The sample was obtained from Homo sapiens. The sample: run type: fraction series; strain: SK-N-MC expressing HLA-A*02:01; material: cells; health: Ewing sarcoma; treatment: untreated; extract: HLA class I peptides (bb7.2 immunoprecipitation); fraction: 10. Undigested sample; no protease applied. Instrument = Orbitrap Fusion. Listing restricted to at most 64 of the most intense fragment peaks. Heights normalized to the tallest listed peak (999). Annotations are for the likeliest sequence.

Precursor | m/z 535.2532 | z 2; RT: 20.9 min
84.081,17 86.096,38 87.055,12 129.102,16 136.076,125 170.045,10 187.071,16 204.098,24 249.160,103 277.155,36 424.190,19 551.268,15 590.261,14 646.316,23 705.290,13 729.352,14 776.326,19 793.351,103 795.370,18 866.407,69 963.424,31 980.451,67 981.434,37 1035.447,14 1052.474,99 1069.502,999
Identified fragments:
* 204.098 = y2 +NA
* 646.316 = y6
* 793.351 = y7 +M[+15.9949]
* 277.155 = b2 +YI
* 424.190 = b3 +M[+15.9949]
* 795.370 = b6 +KNE
* 866.407 = b7 +A
* 980.451 = b8 +N
* 187.071 = y2-NH3
* 729.352 = y7-CH4SO
* 776.326 = y7-NH3
* 963.424 = b8-NH3
* 249.160 = a2
* 1069.502 = parent
* 84.081 = imm K-NH3
* 86.096 = imm L/I
* 87.055 = imm N
* 136.076 = imm Y
Suggested sequence: YIM[+15.9949]KNEANA
Certainty: confident
Other candidates: none
Mods: oxidation on M3 | Theoretical neutral mass: 1068.4910 Da | Matched intensity: 89% | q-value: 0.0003 | Protein match: RELT-like protein 1 (RELL1, Q8IUW5) | Residues: 123-131